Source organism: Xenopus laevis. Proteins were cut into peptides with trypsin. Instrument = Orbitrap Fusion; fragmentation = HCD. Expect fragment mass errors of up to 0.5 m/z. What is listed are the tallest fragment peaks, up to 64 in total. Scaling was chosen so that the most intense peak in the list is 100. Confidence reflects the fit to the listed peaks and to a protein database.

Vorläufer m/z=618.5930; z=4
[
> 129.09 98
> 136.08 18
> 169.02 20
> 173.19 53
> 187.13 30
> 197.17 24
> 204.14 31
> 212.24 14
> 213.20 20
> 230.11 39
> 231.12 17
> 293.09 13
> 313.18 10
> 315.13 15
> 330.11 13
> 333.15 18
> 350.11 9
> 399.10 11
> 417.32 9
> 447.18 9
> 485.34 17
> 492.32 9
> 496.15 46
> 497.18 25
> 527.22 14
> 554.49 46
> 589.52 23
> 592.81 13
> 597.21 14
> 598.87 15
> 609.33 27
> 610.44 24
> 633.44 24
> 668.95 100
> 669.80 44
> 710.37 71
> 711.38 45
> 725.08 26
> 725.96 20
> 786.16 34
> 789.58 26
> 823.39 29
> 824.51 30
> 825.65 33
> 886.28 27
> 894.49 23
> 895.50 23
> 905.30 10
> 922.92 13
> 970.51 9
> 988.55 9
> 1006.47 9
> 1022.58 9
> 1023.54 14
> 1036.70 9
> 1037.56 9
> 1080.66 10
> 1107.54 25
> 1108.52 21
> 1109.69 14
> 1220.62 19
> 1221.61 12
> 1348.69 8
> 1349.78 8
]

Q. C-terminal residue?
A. K = lysine.

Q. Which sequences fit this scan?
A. TKPVAGSLRPEEALQALTIYEGK
Assignment confidence: 99%

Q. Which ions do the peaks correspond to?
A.
y2+ 204.14
y3+ 333.15
y4+ 496.15
y5+ 609.33
y6+ 710.37
y7+ 823.39
y8+ 894.49
y9+ 1022.58
y19++ 1023.54
b2+ 230.11
b6+ 554.49
b12++ 633.44
b13++ 668.95
b15++ 789.58
y1-H2O+ 129.09
y2-NH3+ 187.13
y3-H2O+ 315.13
imm. Y 136.08

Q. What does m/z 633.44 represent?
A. The peak at m/z 633.44 comes from b12++, that is, the first 12 residues (TKPVAGSLRPEE), charge 2+.

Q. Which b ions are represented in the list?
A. b2, b6, b12, b13 and b15.